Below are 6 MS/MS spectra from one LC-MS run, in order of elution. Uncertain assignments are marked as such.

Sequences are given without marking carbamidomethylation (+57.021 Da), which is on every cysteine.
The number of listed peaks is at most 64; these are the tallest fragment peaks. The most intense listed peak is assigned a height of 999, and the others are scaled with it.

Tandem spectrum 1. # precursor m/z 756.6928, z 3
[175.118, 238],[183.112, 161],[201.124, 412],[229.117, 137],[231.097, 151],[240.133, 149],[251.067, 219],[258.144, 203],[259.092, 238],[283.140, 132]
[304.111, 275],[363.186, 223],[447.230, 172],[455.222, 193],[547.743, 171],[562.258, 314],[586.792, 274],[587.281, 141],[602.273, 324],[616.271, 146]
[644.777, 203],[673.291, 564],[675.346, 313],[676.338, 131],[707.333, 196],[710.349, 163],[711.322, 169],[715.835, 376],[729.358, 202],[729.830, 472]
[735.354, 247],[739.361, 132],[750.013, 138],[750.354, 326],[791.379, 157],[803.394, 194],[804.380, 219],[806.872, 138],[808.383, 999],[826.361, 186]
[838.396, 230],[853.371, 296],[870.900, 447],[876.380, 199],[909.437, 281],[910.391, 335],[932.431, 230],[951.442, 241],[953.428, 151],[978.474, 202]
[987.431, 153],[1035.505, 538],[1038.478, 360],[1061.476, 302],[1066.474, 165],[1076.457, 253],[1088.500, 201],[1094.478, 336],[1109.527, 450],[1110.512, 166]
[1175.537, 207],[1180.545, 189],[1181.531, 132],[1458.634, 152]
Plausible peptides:
#1 EELKEQAM[Oxidation]LAAEAQDKYER - fairly high, 90%
Peak assignments:
175.118 y1+
710.349 y5+
838.396 y6+
909.437 y7+
455.222 y7++
1038.478 y8+
1109.527 y9+
1180.545 y10+
259.092 b2+
715.835 b13++
876.380 y15-NH3++
739.361 b6-H2O+
707.333 b13-NH3++
231.097 a2+
Apparently also in the isolation window: KKIEM[Oxidation]DM[Oxidation]ADLEEQLDASNR (3+), giving y4+ 447.230, y5+ 562.258, y7+ 803.394, y8+ 932.431, y9+ 1061.476, b9+ 1094.478

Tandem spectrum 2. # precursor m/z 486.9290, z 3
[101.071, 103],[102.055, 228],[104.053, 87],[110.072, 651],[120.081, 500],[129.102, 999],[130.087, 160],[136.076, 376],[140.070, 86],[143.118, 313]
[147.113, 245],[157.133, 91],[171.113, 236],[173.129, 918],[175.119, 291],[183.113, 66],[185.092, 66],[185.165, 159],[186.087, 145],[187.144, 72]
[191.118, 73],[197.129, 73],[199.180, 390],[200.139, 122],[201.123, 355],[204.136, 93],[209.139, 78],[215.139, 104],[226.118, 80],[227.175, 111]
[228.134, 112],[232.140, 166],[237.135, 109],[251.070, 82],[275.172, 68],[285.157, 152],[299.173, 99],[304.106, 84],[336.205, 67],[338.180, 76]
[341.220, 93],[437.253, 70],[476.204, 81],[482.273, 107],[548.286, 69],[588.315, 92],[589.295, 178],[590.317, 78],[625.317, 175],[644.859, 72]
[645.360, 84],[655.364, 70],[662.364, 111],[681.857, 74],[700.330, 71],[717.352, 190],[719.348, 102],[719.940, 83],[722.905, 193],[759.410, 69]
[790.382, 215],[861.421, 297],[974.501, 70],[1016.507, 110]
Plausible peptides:
#1 SLVANLAAANHYSK - fairly high, 90%
Peak assignments:
147.113 y1+
719.348 y6+
790.382 y7+
861.421 y8+
974.501 y9+
201.123 b2+
129.102 y1-H2O+
130.087 y1-NH3+
183.113 b2-H2O+
173.129 a2+
285.157 internal VAN
299.173 internal ANL
110.072 imm H
136.076 imm Y

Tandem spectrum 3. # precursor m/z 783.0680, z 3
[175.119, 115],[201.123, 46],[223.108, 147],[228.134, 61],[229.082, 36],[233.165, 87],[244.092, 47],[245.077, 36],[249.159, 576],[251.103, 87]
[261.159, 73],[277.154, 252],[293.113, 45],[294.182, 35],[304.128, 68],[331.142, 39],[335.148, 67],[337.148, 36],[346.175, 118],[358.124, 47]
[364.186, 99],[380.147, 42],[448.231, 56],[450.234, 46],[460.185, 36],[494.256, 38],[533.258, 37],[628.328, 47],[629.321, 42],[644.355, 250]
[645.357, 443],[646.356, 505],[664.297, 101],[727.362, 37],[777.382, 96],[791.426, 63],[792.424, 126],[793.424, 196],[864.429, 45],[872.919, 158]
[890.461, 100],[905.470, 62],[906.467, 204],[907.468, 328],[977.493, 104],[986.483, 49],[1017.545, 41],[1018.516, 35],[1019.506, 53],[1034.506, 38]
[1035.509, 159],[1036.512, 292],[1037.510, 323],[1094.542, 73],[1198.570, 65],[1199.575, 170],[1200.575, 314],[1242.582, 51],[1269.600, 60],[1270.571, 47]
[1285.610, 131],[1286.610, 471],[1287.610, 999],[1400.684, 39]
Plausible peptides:
#1 MAQEIVQKEEALALLM[Oxidation]EQEK - fairly high, 90%
Peak assignments:
533.258 y4+
906.467 y7+
977.493 y8+
331.142 b3+
460.185 b4+
629.321 b11++
1036.512 b18++
777.382 precursor-NH3+++

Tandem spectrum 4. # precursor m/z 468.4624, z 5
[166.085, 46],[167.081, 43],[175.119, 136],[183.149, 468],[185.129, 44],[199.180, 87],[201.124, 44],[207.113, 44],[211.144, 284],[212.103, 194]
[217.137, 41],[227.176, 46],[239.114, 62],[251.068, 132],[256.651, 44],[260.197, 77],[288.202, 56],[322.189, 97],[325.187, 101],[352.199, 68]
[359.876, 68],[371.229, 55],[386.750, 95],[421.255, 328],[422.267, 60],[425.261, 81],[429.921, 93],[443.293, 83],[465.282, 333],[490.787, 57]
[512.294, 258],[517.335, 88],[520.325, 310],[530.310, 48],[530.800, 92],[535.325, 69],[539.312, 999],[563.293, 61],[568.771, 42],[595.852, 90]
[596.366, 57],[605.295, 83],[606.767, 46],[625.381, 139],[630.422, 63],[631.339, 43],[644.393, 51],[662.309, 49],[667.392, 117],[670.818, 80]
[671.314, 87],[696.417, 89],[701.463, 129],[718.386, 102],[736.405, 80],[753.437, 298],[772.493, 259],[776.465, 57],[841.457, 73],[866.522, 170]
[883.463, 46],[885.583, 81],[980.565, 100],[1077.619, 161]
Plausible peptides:
#1 KPAEHPKYEEMIIAAIKELK - fairly high, 90%
Peak assignments:
260.197 y2+
517.335 y4+
630.422 y5+
701.463 y6+
772.493 y7+
386.750 y7++
885.583 y8+
443.293 y8++
563.293 b5+
605.295 b10++
670.818 b11++
371.229 y3-H2O+
662.309 b11-NH3++
671.314 b11++ 13C

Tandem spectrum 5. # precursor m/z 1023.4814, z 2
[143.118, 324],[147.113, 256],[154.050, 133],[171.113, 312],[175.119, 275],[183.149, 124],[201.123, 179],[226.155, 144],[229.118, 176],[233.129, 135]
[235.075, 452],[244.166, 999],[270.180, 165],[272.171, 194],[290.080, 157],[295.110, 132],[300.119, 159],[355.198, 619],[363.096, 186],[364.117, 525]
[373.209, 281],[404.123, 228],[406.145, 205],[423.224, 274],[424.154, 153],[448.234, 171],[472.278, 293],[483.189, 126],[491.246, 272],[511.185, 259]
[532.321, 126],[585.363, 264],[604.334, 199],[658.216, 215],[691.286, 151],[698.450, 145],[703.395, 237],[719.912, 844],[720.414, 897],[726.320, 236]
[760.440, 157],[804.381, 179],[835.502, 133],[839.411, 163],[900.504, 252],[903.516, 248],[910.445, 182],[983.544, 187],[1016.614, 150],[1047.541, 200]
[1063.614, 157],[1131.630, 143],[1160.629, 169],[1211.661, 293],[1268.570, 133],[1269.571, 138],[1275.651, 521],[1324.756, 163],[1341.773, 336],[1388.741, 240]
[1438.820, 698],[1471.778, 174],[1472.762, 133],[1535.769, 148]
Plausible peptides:
#1 SM[Oxidation]EYMIDLM[Oxidation]SDIIVEPK - fairly high, 90%
#2 SMEYM[Oxidation]IDLM[Oxidation]SDIIVEPK - very low, 5%
Peak assignments (best match):
147.113 y1+
244.166 y2+
373.209 y3+
472.278 y4+
585.363 y5+
698.450 y6+
900.504 y8+
1047.541 y9+
1160.629 y10+
1275.651 y11+
1388.741 y12+
235.075 b2+
364.117 b3+
658.216 b5+
226.155 y2-H2O+
355.198 y3-H2O+
983.544 y9-CH4SO+
1211.661 y11-CH4SO+
300.119 b3-CH4SO+
406.145 internal EYM-H2O
424.154 internal EYM

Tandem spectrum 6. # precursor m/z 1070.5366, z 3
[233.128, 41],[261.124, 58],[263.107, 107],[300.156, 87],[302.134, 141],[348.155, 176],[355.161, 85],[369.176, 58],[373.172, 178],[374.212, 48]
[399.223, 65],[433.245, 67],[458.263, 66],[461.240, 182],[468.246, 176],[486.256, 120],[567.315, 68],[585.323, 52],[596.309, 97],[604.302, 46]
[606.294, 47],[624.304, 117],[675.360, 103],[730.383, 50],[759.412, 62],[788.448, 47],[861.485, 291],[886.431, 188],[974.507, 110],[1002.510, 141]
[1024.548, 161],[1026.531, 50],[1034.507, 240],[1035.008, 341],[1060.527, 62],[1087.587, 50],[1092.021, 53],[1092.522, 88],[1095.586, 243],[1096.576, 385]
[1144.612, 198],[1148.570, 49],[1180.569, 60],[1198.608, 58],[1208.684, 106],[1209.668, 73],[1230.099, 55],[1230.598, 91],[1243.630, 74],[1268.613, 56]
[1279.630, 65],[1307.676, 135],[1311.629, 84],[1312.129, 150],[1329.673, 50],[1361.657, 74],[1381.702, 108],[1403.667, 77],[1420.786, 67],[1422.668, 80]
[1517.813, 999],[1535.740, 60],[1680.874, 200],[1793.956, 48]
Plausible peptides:
#1 DKYSGIIQSFEIPATGVCFPLPYGSATYK - low, 60%
Peak assignments:
886.431 y8+
1096.576 y10+
1243.630 y11+
1403.667 y12+
1268.613 b11+
1381.702 b12+
759.412 b7-H2O+

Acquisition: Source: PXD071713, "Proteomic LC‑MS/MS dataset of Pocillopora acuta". Sample source (organism): Pocillopora acuta. Recorded for this sample: material: whole larvae (pool of 10); time: planula larva. The proteins had been digested by trypsin. MS instrument: Q Exactive HF | fragmentation: HCD.